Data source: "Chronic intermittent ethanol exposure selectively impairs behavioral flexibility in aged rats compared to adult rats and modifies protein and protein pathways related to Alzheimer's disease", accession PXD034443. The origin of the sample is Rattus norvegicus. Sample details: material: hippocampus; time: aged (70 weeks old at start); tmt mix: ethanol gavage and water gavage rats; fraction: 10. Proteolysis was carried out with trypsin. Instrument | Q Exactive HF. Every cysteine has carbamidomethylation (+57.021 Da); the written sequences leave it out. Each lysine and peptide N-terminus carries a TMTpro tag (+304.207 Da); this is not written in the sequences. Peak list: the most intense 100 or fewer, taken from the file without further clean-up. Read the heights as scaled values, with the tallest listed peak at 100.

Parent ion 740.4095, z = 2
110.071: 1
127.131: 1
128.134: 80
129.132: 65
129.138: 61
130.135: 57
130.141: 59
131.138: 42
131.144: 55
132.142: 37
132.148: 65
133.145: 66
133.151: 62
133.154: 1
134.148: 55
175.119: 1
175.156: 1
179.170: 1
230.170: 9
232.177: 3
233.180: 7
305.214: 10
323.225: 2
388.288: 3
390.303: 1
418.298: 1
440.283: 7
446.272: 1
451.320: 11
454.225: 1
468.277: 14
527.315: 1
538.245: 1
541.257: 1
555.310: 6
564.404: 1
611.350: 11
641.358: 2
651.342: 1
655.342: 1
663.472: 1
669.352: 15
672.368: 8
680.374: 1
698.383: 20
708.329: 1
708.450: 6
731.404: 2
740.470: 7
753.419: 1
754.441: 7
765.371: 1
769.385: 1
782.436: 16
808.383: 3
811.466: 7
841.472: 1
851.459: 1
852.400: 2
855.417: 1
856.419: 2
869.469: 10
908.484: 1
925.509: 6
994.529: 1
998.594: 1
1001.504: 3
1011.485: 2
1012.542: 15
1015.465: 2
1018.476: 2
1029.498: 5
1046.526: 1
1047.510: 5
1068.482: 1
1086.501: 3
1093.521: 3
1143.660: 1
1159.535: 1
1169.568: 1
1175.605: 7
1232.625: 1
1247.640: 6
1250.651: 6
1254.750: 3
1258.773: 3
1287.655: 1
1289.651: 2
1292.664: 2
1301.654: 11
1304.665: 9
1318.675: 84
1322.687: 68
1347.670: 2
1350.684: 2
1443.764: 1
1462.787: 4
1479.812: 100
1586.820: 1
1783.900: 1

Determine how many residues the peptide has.
It contains 7 residues.

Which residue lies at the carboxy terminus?
K, that is, lysine.

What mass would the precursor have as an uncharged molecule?
Applying (m/z − 1.00728) × 2 yields 1478.804 Da.

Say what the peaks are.
451.320	y1 +K
611.350	y2 +C
698.383	y3 +S
811.466	y4 +L
925.509	y5 +N
1012.542	y6 +S
468.277	b1 +Y
555.310	b2 +S
669.352	b3 +N
782.436	b4 +L
869.469	b5 +S
1029.498	b6 +C
680.374	y3-H2O
908.484	y5-NH3
994.529	y6-H2O
651.342	b3-H2O
851.459	b5-H2O
1011.485	b6-H2O
440.283	a1
527.315	a2
641.358	a3
754.441	a4
841.472	a5
1001.504	a6
731.404	p-H2O++
1479.812	p
305.214	tag ion
127.131	reporter
128.134	reporter
129.132	reporter
129.138	reporter
130.135	reporter
130.141	reporter
131.138	reporter
131.144	reporter
132.142	reporter
132.148	reporter
133.145	reporter
133.151	reporter
133.154	reporter
134.148	reporter

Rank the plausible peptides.
YSNLSCK, almost certain, 99%

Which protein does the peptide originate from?
Palmitoyl thioesterase CPT1C (Cpt1c, F1LN46), residues 782 to 788.

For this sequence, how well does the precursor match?
Compared with the calculated m/z (740.4097), the error amounts to -0.3 ppm.

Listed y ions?
y1, y2, y3, y4, y5 and y6.